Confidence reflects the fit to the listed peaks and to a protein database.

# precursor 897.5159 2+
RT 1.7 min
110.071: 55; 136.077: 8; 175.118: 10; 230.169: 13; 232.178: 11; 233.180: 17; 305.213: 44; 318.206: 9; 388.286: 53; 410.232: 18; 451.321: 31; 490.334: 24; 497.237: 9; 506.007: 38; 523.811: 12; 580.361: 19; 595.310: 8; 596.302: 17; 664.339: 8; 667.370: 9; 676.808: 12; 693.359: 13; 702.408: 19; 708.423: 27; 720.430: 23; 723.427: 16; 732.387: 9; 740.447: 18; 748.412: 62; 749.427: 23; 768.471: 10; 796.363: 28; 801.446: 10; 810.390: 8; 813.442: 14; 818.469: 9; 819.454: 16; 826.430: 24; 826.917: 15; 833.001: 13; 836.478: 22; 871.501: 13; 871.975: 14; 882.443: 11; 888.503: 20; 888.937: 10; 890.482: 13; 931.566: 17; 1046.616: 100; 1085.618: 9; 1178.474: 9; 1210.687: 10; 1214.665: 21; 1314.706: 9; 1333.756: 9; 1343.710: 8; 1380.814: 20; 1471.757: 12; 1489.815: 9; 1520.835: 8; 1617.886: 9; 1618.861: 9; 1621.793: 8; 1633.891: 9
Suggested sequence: EEGK[+304.2071]PLQQEK[+304.2071] - 0.99
Chemical formula: C66[13C]14H134N16[15N]4O25
Precursor mass error: -0.4 ppm
Matched intensity: 37%
Bond coverage: 7 of 9
Protein match: Neurofilament medium polypeptide (NEFM, P07197)
Residues: 763-772
Precursor neutral mass: 1793.017 Da
Order not fixed by the main ion series: G3-K4, P5-L6
Peak identities: [(305.213, "intact tag"), (451.321, "y1"), (523.811, "y6(2+)"), (580.361, "y2"), (596.302, "int(PLQQE)"), (708.423, "y3"), (748.412, "b4"), (768.471, "y8(2+)"), (818.469, "y4-H2O"), (819.454, "y4-NH3"), (833.001, "y9(2+)"), (836.478, "y4"), (888.503, "parent-H2O(2+)"), (1046.616, "y6"), (1214.665, "b8"), (1343.710, "b9")]

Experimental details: Organism(s): Homo sapiens. Sample conditions: run type: fraction series; material: spinal cord tissue; extract: high-pH reversed-phase peptide fraction; fraction: 56. Proteolytic enzyme: trypsin. Instrument and fragmentation method: Orbitrap Astral, HCD.